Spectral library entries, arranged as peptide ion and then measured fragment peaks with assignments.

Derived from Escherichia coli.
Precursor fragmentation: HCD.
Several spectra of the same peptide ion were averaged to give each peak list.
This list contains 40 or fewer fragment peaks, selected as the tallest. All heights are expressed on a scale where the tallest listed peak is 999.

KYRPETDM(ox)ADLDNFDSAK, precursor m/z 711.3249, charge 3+
(110.072, 306), (129.102, 751) y1-H2O,
(134.993, 235), (136.076, 212) immonium Y,
(147.113, 385) y1, (165.069, 346),
(175.119, 301), (210.025, 999),
(267.108, 268), (276.101, 603),
(305.182, 308) y3, (375.169, 594),
(437.209, 197) b7-NH3++, (445.722, 337) b7++,
(487.241, 229), (519.239, 304) b8++,
(554.758, 200) b9++, (580.271, 310),
(612.270, 535) b10++, (681.320, 434) y6,
(684.318, 212), (689.992, 370) p-CH4SO+++,
(693.310, 372), (693.830, 324),
(694.337, 411), (702.335, 428),
(702.833, 877), (705.654, 368) p-NH3+++,
(732.398, 257), (796.346, 782) y7,
(861.443, 438), (890.435, 257) b7,
(909.429, 496) y8, (960.510, 276),
(1002.435, 204) y17++, (1024.459, 606) y9,
(1047.540, 898), (1095.487, 384) y10,
(1146.612, 492), (1155.557, 296)
ID confidence: very strong, 99%

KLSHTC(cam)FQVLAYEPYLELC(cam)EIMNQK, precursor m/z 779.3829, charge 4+
(120.081, 490) immonium F, (129.102, 440) y1-H2O,
(130.087, 180) y1-NH3, (133.043, 177) immonium C(cam),
(136.076, 999) immonium Y, (147.113, 290) y1,
(159.092, 146), (175.119, 191),
(207.113, 142), (215.139, 185),
(227.176, 145), (233.129, 374) int PY-CO,
(258.145, 220) y2-NH3, (261.124, 331) int PY,
(290.081, 166) int C(cam)E, (293.113, 141) int YE,
(372.189, 142) y3-NH3, (374.207, 153) int PYL,
(389.215, 492) y3, (501.746, 194) b8++,
(520.255, 447) y4, (551.279, 290) b9++,
(607.821, 234) b10++, (633.340, 293) y5,
(643.340, 487) b11++, (665.840, 290),
(724.872, 196) b12++, (762.385, 276) y6,
(789.393, 361) b13++, (919.458, 194) b15++,
(922.412, 502) y7, (969.520, 212),
(1027.572, 224), (1031.537, 160),
(1035.497, 290) y8, (1101.554, 162) b9,
(1164.541, 207) y9, (1214.632, 173) b10,
(1285.672, 201) b11, (1577.775, 189) b13
ID confidence: very strong, 99%